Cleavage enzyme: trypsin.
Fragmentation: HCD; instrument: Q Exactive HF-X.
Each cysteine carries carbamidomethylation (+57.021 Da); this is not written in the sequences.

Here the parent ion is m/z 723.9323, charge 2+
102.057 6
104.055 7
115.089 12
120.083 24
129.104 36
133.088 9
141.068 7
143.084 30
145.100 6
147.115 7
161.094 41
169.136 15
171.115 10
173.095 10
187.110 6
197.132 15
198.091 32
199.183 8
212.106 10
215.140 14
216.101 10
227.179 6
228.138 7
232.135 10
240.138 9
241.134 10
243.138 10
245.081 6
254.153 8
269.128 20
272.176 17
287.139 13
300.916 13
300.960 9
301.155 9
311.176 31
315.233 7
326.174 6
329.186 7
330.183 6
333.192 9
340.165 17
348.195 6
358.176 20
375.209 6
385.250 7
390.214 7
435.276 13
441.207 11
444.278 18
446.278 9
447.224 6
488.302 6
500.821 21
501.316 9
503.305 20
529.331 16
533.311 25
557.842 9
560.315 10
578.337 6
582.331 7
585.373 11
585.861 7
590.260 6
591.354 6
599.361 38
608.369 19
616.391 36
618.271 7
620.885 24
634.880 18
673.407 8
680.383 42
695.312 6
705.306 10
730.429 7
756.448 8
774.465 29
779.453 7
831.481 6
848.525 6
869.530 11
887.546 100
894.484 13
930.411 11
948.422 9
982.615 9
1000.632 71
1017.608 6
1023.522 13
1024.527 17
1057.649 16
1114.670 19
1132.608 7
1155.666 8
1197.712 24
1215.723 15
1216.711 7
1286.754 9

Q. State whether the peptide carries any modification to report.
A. No, there is none to report.

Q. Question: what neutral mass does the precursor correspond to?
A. The neutral mass is 1445.850 Da, from (m/z − 1.00728) × 2.

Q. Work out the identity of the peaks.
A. 161.094 -> y(2) +AA, 232.135 -> y(3) +A, 447.224 -> y(6) +GGT, 560.315 -> y(7) +I, 831.481 -> y(10) +GTI, 390.214 -> b(4), 503.305 -> b(5) +L, 616.391 -> b(6) +L, 673.407 -> b(7) +G, 774.465 -> b(8) +T, 887.546 -> b(9) +I, 444.278 -> b(9) 2+, 1000.632 -> b(10) +I, 500.821 -> b(10) 2+, 1057.649 -> b(11) +G, 529.331 -> b(11) 2+, 1114.670 -> b(12) +G, 557.842 -> b(12) 2+, 1215.723 -> b(13) +T, 608.369 -> b(13) 2+, 1286.754 -> b(14) +A, 143.084 -> y(2)-H2O, 599.361 -> b(6)-NH3, 756.448 -> b(8)-H2O, 869.530 -> b(9)-H2O, 435.276 -> b(9)-H2O 2+, 982.615 -> b(10)-H2O, 1197.712 -> b(13)-H2O, 634.880 -> b(14)-H2O 2+, 145.100 -> int TA-CO, 171.115 -> int LG, 173.095 -> int TA, 197.132 -> int TI-H2O, 198.091 -> int GGT-H2O, 199.183 -> int LL-CO, 215.140 -> int TI, 216.101 -> int GGT, 227.179 -> int LL, 228.138 -> int IGG, 287.139 -> int GGTA, 301.155 -> int GTAA, 329.186 -> int IGGT, 375.209 -> int GGFL, 385.250 -> int LLGT, 120.083 -> immonium F

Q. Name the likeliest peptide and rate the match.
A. KGGFLLGTIIGGTAAA [0.99]